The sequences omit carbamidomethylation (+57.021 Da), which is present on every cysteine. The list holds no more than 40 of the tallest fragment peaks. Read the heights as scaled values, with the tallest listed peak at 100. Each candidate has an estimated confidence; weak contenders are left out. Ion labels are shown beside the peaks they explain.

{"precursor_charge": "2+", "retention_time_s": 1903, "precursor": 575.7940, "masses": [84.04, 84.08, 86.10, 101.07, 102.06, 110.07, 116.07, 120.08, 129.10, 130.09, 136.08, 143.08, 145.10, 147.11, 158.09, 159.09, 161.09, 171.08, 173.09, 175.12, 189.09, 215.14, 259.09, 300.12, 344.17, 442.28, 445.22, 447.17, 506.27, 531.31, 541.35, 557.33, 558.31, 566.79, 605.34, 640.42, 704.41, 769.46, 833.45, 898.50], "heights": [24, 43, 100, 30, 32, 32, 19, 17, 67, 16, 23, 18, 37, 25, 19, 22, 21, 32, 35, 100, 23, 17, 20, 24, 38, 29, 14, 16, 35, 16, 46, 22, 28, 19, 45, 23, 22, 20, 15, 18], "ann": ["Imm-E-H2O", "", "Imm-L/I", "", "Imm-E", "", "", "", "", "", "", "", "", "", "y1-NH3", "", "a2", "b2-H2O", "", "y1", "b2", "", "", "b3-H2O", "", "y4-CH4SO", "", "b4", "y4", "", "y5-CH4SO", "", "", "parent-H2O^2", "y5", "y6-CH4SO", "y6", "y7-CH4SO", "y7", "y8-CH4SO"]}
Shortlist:
#1 STEEVVAIM(+15.99)R (prob. 0.99)
Calculated monoisotopic mass: 1149.5700 Da; Explained intensity: 55%; Order not fixed by the main ion series: S1-T2, A7-M9

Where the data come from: Sample from Moorella thermoacetica ATCC 39073. Experimental condition: strain: ATCC 39073; material: spores; treatment: sporulation at 55 °C; medium: meat liver agar; extract: total spore protein extract. Proteins were digested with trypsin. Spectra were acquired by HCD fragmentation; the instrument was Exactive Plus.